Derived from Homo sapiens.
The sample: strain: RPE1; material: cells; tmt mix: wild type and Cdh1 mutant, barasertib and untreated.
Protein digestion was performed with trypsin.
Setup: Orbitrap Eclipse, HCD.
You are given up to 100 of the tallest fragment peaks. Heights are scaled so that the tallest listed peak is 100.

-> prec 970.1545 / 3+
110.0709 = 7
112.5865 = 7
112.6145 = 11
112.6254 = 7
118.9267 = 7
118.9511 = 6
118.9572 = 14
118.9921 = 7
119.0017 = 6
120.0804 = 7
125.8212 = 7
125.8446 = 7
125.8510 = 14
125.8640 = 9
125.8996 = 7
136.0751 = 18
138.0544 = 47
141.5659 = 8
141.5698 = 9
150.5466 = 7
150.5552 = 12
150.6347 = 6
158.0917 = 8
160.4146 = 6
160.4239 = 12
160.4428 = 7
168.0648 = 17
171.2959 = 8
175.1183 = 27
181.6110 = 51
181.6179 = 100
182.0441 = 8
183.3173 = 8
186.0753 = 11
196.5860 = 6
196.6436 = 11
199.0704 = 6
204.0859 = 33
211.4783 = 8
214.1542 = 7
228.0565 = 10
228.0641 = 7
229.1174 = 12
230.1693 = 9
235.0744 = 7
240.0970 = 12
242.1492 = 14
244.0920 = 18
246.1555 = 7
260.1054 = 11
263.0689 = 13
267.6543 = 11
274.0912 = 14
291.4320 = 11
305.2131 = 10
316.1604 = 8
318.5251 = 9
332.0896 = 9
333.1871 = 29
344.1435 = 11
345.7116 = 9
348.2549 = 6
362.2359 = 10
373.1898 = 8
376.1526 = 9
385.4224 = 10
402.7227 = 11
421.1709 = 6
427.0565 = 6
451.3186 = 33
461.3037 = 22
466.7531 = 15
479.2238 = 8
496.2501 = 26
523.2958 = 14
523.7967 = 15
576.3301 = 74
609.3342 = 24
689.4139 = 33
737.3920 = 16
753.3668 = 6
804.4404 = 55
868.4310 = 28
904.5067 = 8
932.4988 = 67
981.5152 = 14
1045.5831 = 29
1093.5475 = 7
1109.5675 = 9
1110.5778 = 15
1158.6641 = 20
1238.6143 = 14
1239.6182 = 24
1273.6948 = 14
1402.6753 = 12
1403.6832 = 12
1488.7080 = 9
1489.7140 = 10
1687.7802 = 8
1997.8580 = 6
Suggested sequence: [TMTpro]-GVDLDQLLDM[Oxidation]SYEQLMQLYSAR, 99%
Mods: a TMTpro tag on the N-terminus and oxidation on M10 | Formula: C120[13C]7H203N29[15N]2O42S2 | Monoisotopic mass: 2907.4319 Da | Precursor mass error: +3.4 ppm | Explained intensity: 42% | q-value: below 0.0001 | Protein: Small ribosomal subunit protein uS19 (RPS15, P62841) | Location: 19-40 | Species: Homo sapiens | Measured neutral mass: 2907.442 Da | Residues whose order the peaks leave open: S11-Y12
Annotation:
- 136.0751: imm. Y
- 158.0917: y1-NH3
- 175.1183: y1
- 246.1555: y2
- 305.2131: intact tag
- 316.1604: y3-NH3
- 333.1871: y3
- 344.1435: int(DLD)
- 362.2359: b1
- 373.1898: int(QLM)
- 376.1526: int(LDM[Oxidation])
- 421.1709: int(YEQ)
- 461.3037: b2
- 479.2238: y4-NH3
- 496.2501: y4
- 576.3301: b3
- 609.3342: y5
- 689.4139: b4
- 737.3920: y6
- 804.4404: b5
- 868.4310: y7
- 904.5067: a6
- 932.4988: b6
- 981.5152: y8
- 1045.5831: b7
- 1109.5675: y9
- 1158.6641: b8
- 1238.6143: y10
- 1273.6948: b9
- 1488.7080: y12
- 1489.7140: y12 isotope